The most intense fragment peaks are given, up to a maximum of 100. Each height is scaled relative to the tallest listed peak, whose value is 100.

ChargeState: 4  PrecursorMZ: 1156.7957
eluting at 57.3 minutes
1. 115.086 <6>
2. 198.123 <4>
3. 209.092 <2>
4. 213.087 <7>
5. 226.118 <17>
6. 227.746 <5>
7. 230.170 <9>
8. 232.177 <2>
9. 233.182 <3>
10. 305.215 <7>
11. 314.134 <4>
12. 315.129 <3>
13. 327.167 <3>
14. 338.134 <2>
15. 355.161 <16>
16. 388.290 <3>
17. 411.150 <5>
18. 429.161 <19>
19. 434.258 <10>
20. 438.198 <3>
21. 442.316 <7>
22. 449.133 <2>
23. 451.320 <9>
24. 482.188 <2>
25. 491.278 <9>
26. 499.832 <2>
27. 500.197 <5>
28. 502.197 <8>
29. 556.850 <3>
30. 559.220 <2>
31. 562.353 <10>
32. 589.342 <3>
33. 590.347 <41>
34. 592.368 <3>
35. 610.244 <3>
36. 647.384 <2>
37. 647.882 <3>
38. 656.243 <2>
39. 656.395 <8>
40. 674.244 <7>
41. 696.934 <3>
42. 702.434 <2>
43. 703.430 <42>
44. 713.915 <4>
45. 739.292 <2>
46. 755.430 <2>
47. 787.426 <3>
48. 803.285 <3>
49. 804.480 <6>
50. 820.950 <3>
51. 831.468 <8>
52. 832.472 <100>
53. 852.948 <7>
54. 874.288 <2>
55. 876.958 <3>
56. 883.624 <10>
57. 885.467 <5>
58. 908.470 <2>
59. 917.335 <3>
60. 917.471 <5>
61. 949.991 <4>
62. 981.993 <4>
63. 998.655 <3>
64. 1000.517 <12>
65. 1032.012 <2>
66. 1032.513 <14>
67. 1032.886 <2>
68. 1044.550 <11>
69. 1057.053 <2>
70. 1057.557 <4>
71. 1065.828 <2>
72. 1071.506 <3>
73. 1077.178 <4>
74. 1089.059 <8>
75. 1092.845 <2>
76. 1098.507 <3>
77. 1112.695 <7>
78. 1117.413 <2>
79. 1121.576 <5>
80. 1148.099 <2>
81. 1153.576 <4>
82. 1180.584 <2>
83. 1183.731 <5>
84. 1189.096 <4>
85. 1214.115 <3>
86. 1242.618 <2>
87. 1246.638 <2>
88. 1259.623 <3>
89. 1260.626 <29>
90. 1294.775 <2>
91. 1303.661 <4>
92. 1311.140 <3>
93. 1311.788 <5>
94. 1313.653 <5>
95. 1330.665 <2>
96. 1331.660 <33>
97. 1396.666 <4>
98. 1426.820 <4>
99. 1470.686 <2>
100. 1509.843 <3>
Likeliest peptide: [+304.2071]-EGVIEPDTDAPQEM[+15.9949]GDENAEITEEMM[+15.9949]DQANDK[+304.2071]K[+304.2071] [70%]; or [+304.2071]-EGVIEPDTDAPQEM[+15.9949]GDENAEITEEM[+15.9949]MDQANDK[+304.2071]K[+304.2071] [30%]
The site of the modification is ambiguous.
Source protein: Hsc70-interacting protein (ST13, P50502); Protein's organism: Homo sapiens
Fragment annotation for the first candidate: 451.32 (y1 +K[+304.2071]), 883.62 (y2 +K[+304.2071]), 442.32 (y2++), 998.66 (y3 +D), 499.83 (y3++), 1112.70 (y4 +N), 556.85 (y4++), 1183.73 (y5 +A), 592.37 (y5++), 1311.79 (y6 +Q), 656.40 (y6++), 1426.82 (y7 +D), 713.92 (y7++), 787.43 (y8++ +M[+15.9949]), 852.95 (y9++ +M), 917.47 (y10++ +E), 981.99 (y11++ +E), 1032.51 (y12++ +T), 1089.06 (y13++ +I), 1153.58 (y14++ +E), 1189.10 (y15++ +A), 1396.67 (y19++), 1098.51 (y23+++), 434.26 (b1 +[+304.2071]-E), 491.28 (b2 +G), 590.35 (b3 +V), 703.43 (b4 +I), 832.47 (b5 +E), 1044.55 (b7 +PD), 1260.63 (b9 +TD), 1331.66 (b10 +A), 1294.78 (y6-NH3), 647.38 (y6-H2O++), 647.88 (y6-NH3++), 1509.84 (y8-CH4SO), 755.43 (y8-CH4SO++), 820.95 (y9-CH4SO++), 885.47 (y10-CH4SO++), 908.47 (y10-H2O++), 949.99 (y11-CH4SO++), 1000.52 (y12-CH4SO++), 1057.05 (y13-CH4SO++), 1121.58 (y14-CH4SO++), 1180.58 (y15-NH3++), 1242.62 (b9-H2O), 1313.65 (b10-H2O), 562.35 (a3), 804.48 (a5), 198.12 (int(PQ-CO)), 213.09 (int(PD)), 226.12 (int(PQ)), 314.13 (int(PDT)), 315.13 (int(ENA)), 355.16 (int(PQE)), 429.16 (int(PDTD)), 449.13 (int(EM[+15.9949]GD)), 500.20 (int(PDTDA)), 502.20 (int(PQEM[+15.9949])), 559.22 (int(PQEM[+15.9949]G)), 674.24 (int(PQEM[+15.9949]GD)), 305.22 (intact tag), 1057.56 (y13-CH4SO++ isotope)

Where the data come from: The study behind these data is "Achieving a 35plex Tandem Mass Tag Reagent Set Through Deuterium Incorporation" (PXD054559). Sample from Homo sapiens. Proteins were cut into peptides with trypsin. The experiment used HCD for fragmentation.